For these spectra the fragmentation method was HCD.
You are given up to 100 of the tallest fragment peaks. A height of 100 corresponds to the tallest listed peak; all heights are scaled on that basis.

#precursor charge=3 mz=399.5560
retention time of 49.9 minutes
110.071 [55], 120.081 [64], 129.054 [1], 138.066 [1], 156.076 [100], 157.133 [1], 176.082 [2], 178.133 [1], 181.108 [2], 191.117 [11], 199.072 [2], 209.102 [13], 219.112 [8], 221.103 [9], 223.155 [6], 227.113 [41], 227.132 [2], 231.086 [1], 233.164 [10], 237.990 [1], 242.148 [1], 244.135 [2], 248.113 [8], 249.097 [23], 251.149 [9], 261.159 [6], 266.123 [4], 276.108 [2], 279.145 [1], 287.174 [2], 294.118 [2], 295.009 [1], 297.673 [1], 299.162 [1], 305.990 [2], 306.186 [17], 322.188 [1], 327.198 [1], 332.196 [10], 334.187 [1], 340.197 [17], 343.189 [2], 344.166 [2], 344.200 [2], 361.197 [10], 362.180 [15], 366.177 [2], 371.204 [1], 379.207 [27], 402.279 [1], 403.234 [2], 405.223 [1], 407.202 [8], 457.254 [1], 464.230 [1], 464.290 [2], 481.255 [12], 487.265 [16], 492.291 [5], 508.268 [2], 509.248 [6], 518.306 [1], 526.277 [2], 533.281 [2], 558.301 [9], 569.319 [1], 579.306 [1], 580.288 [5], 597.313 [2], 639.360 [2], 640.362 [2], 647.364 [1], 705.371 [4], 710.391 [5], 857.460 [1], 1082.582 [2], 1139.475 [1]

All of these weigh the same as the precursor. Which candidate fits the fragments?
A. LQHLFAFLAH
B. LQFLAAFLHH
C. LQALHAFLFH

Which one? A, LQHLFAFLAH.

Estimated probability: 0.99
Explained peaks: 110.071 -> Imm-H, 120.081 -> Imm-F, 138.066 -> y1-H2O, 156.076 -> y1, 191.117 -> internal-FA-CO, 209.102 -> y2-H2O, 219.112 -> internal-FA, 223.155 -> internal-HL-CO, 227.113 -> y2, 233.164 -> internal-LF-CO, 242.148 -> b2, 244.135 -> y4 2+, 251.149 -> internal-HL, 261.159 -> internal-LF, 266.123 -> internal-QH, 322.188 -> y3-H2O, 332.196 -> internal-LFA, 340.197 -> y3, 361.197 -> b3-H2O, 362.180 -> b3-NH3, 366.177 -> internal-FAF, 379.207 -> b3, 403.234 -> internal-AFLA, 487.265 -> y4, 492.291 -> b4, 526.277 -> internal-QHLF, 558.301 -> y5, 639.360 -> b5, 705.371 -> y6, 710.391 -> b6, 857.460 -> b7